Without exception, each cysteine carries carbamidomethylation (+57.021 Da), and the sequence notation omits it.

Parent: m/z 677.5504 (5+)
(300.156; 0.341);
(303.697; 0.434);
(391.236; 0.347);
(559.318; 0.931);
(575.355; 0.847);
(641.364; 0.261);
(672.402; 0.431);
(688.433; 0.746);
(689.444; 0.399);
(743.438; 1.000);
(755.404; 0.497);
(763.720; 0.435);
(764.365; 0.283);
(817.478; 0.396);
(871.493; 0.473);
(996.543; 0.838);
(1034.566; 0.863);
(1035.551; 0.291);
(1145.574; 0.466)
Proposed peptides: {"DALGEDVIKQHIISHTESISDMFELAIMLK": "60%"}
Precursor neutral mass: 3382.716 Da
Peaks accounted for:
(300.156; 0.341) "b3";
(303.697; 0.434) "?";
(391.236; 0.347) "y3";
(559.318; 0.931) "?";
(575.355; 0.847) "y5";
(641.364; 0.261) "?";
(672.402; 0.431) "?";
(688.433; 0.746) "y6";
(689.444; 0.399) "?";
(743.438; 1.000) "?";
(755.404; 0.497) "?";
(763.720; 0.435) "b21^3";
(764.365; 0.283) "?";
(817.478; 0.396) "y7";
(871.493; 0.473) "?";
(996.543; 0.838) "?";
(1034.566; 0.863) "?";
(1035.551; 0.291) "?";
(1145.574; 0.466) "?"

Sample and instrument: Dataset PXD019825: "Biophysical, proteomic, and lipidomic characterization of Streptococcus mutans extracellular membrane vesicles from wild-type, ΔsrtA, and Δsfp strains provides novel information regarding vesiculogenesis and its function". The sample is from Streptococcus mutans serotype C. Proteolysis: trypsin. Spectra from Q Exactive HF.